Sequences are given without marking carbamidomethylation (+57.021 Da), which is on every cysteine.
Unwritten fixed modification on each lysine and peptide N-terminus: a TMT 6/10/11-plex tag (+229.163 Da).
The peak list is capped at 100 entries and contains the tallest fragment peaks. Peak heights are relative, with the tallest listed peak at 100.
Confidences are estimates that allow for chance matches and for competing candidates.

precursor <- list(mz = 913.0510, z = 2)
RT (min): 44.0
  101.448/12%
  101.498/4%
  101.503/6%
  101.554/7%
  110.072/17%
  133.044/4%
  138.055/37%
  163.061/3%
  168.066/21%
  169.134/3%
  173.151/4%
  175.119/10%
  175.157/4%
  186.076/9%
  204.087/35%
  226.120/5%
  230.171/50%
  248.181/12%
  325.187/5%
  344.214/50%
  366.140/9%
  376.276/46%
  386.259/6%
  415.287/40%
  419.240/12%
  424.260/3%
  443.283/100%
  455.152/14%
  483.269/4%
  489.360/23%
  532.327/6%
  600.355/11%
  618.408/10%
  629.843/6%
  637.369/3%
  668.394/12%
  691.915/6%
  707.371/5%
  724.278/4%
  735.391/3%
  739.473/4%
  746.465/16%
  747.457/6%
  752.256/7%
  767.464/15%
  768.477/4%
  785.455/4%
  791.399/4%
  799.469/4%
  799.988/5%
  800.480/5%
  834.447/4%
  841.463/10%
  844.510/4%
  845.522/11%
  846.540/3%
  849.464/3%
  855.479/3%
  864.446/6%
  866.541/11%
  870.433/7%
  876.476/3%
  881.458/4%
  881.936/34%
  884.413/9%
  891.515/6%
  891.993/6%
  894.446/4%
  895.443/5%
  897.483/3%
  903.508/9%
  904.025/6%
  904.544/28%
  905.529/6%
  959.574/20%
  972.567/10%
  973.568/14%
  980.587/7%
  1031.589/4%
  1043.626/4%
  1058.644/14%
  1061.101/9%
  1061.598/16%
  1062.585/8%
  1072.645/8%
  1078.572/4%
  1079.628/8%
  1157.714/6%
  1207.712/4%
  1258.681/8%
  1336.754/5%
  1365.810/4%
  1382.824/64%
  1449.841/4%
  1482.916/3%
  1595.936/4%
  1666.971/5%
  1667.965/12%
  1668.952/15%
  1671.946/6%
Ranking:
#1 NVPQVVNVQELK [99%]
Theoretical neutral mass: 1824.0875 Da
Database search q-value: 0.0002
Protein: Nucleoporin 214 (Nup214, D4ACK1)
Protein's organism: Rattus norvegicus
Observed mass: 1824.087 Da
Residues whose order the peaks leave open: P3-Q4
Fragment assignments: [(376.276, "y1"), (489.360, "y2"), (618.408, "y3"), (746.465, "y4"), (845.522, "y5"), (959.574, "y6"), (1058.644, "y7"), (1157.714, "y8"), (1382.824, "y10"), (691.915, "y10²⁺"), (344.214, "b1"), (443.283, "b2"), (668.394, "b4"), (767.464, "b5"), (866.541, "b6"), (980.587, "b7"), (1079.628, "b8"), (1207.712, "b9"), (1336.754, "b10"), (1449.841, "b11"), (1365.810, "y10-NH3"), (415.287, "a2"), (739.473, "a5"), (904.544, "p-NH3²⁺"), (226.120, "PQ internal"), (325.187, "VPQ internal"), (424.260, "VPQV internal"), (637.369, "PQVVNV internal"), (230.171, "intact tag")]

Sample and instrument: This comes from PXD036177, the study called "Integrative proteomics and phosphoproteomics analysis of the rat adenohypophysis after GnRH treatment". Organism(s): Rattus norvegicus. Experimental condition: material: adenohypophysis; multiplexed conditions: negative control and GnRH (gonadorelin) treated. The digesting enzyme was trypsin. Tandem mass spectra were obtained on Q Exactive HF by means of HCD fragmentation.